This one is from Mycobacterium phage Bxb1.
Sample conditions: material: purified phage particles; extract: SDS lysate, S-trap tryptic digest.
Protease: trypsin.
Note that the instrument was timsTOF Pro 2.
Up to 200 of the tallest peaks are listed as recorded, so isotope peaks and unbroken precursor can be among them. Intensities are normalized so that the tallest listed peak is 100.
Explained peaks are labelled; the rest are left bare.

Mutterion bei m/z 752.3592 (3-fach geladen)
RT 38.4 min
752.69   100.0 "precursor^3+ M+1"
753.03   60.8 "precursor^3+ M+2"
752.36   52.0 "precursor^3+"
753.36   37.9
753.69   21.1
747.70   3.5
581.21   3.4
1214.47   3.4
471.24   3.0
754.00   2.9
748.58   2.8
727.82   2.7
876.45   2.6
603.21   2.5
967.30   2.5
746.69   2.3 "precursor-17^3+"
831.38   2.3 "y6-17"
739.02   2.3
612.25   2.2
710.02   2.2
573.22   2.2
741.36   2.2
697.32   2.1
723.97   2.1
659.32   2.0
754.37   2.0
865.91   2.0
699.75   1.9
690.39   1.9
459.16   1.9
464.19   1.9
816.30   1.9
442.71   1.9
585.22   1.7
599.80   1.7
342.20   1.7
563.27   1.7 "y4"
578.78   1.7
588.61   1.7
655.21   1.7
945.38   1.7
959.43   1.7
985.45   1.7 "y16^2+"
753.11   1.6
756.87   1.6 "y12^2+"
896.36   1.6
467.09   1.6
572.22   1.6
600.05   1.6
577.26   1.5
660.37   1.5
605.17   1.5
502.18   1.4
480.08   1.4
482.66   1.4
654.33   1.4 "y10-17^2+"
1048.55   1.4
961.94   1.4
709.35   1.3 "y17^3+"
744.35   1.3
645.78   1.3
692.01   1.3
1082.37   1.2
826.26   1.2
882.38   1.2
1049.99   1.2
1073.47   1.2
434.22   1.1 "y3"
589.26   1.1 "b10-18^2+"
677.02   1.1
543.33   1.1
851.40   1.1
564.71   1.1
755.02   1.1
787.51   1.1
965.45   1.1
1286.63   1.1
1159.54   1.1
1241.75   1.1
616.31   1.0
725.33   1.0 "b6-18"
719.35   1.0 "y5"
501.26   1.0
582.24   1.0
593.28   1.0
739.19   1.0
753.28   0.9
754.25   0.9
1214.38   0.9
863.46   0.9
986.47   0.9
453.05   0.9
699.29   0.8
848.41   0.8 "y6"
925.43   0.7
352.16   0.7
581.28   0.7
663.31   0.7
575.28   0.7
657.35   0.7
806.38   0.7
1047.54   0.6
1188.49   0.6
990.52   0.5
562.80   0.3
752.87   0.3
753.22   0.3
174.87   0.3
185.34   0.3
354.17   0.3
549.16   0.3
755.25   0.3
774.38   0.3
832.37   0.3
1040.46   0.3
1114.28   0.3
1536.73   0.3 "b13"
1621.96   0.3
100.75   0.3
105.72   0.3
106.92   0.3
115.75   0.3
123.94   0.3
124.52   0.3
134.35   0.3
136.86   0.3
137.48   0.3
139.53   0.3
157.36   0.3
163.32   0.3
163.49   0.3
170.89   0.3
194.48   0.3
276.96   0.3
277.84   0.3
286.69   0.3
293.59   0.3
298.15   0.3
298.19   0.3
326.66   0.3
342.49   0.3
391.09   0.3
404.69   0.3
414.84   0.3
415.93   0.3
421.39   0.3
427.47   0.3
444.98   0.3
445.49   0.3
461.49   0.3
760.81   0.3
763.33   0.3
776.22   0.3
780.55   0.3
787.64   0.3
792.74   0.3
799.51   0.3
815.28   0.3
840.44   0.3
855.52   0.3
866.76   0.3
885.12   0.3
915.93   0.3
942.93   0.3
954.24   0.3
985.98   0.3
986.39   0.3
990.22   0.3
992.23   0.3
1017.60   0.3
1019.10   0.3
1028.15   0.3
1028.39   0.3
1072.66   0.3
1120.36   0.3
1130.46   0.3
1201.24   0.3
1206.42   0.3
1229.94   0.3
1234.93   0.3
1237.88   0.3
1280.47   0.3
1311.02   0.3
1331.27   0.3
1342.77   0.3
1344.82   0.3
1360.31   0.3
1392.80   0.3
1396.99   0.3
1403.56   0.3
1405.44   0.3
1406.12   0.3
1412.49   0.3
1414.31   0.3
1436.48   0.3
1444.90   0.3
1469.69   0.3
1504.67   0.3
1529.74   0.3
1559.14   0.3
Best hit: ERGWVDMGYTIVEREQMR
Assignment confidence: probable
PTMs: none
Elemental formula: C96H151N29O30S2
Calculated monoisotopic mass: 2254.0623 Da
Cleavages seen: 7 of 17
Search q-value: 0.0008
Protein match: Portal protein (11, Q9B0B0)
Protein positions: 428-445
Species: Mycobacterium phage
Neutral mass: 2254.056 Da